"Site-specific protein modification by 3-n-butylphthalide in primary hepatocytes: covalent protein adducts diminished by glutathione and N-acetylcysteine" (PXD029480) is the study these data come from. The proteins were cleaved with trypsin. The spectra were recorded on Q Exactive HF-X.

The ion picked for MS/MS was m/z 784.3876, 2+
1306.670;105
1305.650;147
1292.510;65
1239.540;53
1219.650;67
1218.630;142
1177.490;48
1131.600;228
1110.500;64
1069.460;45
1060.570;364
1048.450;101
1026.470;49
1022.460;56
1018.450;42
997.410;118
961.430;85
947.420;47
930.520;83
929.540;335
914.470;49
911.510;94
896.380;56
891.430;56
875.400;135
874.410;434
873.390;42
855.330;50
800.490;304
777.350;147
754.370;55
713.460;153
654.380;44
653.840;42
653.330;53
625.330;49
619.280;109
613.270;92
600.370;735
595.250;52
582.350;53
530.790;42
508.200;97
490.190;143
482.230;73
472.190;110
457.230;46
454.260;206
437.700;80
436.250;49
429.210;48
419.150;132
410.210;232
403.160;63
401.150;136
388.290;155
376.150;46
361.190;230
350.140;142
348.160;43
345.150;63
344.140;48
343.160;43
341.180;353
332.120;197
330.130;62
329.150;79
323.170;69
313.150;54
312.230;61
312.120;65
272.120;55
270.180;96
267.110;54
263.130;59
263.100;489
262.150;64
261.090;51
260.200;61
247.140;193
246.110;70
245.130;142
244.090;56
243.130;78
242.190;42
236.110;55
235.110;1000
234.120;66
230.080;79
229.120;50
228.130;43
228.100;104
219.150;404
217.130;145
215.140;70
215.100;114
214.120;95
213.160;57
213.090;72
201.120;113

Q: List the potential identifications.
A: DFSSAMESLPDKLK, 0.99

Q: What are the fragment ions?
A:
260.200 → y2
388.290 → y3
600.370 → y5
713.460 → y6
800.490 → y7
929.540 → y8
1060.570 → y9
530.790 → y9(2+)
1131.600 → y10
1218.630 → y11
1305.650 → y12
653.330 → y12(2+)
263.100 → b2
350.140 → b3
508.200 → b5
855.330 → b8
582.350 → y5-H2O
911.510 → y8-H2O
332.120 → b3-H2O
419.150 → b4-H2O
490.190 → b5-H2O
235.110 → a2
246.110 → int SSA
261.090 → int ME
341.180 → int PDK

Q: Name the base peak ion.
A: The peak at m/z 235.110 belongs to a2, i.e. the first 2 residues (DF), charge 1+, minus CO.

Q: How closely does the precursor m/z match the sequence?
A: Taking 784.3873 as the calculated m/z, the error equals +0.4 ppm.

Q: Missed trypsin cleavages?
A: Yes; the enzyme missed 1, after K12.